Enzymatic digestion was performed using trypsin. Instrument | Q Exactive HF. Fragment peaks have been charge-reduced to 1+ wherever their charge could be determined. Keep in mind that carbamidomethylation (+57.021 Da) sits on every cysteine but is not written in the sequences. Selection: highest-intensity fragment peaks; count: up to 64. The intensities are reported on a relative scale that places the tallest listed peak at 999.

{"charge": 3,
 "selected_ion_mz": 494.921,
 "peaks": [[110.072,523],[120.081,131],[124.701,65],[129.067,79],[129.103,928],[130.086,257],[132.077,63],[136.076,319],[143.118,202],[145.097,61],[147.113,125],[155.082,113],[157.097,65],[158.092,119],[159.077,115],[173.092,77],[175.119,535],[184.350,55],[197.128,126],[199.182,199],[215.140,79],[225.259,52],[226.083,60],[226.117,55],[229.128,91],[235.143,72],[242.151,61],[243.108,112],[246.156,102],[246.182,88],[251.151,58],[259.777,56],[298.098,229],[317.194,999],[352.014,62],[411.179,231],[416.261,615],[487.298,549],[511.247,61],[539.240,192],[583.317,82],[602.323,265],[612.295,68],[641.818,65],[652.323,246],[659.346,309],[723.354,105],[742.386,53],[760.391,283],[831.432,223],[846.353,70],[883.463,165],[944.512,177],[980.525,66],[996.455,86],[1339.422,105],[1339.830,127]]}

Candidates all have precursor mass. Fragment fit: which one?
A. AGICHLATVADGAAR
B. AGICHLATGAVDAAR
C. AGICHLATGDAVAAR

Choice C (AGICHLATGDAVAAR). b and y ions matched: 12 for A, 13 for B and 16 for C.

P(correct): 0.99
Peak labels: [(175.119, "y1"), (246.156, "y2"), (317.194, "y3"), (416.261, "y4"), (487.298, "y5"), (602.323, "y6"), (659.346, "y7"), (760.391, "y8"), (831.432, "y9"), (944.512, "y10"), (129.067, "b2"), (242.151, "b3"), (539.240, "b5"), (652.323, "b6"), (723.354, "b7"), (996.455, "b10"), (158.092, "y1-NH3"), (229.128, "y2-NH3"), (742.386, "y8-H2O"), (612.295, "y12-H2O++"), (511.247, "a5"), (145.097, "internal AT-CO"), (155.082, "internal AT-H2O"), (159.077, "internal TG"), (173.092, "internal AT"), (251.151, "internal HL"), (298.098, "internal CH"), (411.179, "internal ICH"), (110.072, "immonium H")]